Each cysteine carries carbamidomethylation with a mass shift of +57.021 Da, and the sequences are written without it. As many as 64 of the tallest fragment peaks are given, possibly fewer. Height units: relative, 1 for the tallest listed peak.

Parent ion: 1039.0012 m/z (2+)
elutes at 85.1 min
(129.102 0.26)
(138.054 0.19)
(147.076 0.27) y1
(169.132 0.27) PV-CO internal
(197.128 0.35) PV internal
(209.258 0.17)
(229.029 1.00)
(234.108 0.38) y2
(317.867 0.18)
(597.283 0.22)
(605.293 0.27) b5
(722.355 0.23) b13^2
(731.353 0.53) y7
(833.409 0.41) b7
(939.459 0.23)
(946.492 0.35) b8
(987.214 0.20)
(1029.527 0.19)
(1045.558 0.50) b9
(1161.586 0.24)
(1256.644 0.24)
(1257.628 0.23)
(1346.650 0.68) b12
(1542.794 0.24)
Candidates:
  KSM[Oxidation]EIEVLVDADPVVDSSQ	confident
Monoisotopic mass: 2075.9933 Da | Error: -2.6 ppm | Intensity explained: 54% | Bonds covered: 8 of 18 | Protein match: Cytosolic acyl coenzyme A thioester hydrolase (ACOT7, O00154) | Position in protein: 302-320 | Organism: Homo sapiens

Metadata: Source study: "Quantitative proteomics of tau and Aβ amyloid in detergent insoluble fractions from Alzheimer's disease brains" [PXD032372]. Material from Homo sapiens was analysed. Conditions of this sample: material: frontal cortex; clinical group: Alzheimer's disease. Digest: Lys-N. The fragmentation method was HCD, and the measurements were made on Orbitrap Eclipse.